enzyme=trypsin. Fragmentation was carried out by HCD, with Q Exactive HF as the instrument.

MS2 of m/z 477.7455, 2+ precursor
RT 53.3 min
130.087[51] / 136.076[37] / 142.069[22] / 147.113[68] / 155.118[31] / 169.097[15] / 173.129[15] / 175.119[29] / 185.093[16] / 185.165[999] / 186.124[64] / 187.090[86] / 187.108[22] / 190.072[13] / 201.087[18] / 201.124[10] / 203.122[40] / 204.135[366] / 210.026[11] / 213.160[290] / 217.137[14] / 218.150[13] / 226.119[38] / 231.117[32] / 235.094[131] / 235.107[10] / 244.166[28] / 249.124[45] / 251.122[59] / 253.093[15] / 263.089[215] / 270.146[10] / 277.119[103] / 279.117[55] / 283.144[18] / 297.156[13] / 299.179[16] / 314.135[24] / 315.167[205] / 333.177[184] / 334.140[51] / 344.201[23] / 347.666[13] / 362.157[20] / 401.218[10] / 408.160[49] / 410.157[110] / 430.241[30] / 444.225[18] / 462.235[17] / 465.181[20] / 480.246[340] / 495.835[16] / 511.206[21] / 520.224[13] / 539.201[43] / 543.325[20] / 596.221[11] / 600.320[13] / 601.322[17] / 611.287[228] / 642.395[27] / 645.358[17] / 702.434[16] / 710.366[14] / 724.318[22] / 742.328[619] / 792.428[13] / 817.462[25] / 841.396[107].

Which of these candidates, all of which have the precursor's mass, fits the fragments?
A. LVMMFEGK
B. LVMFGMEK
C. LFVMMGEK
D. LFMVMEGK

LVMMFEGK, labeled A. Totals of matched b and y ions: 9 for A, 6 for B, 4 for C and 5 for D.

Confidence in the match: 0.99
What each peak is: 130.09 -> y1-NH3, 147.11 -> y1, 185.17 -> a2, 186.12 -> y2-H2O, 187.11 -> y2-NH3, 203.12 -> internal-VM-CO, 204.14 -> y2, 213.16 -> b2, 231.12 -> internal-VM, 235.09 -> internal-MM-CO, 249.12 -> internal-FE-CO, 251.12 -> internal-MF-CO, 263.09 -> internal-MM, 277.12 -> internal-FE, 279.12 -> internal-MF, 315.17 -> y3-H2O, 333.18 -> y3, 334.14 -> internal-FEG, 344.20 -> b3, 362.16 -> internal-VMM, 408.16 -> internal-MFE, 410.16 -> internal-MMF, 462.24 -> y4-H2O, 465.18 -> internal-MFEG, 480.25 -> y4, 539.20 -> internal-MMFE, 611.29 -> y5, 724.32 -> y6-H2O, 742.33 -> y6, 841.40 -> y7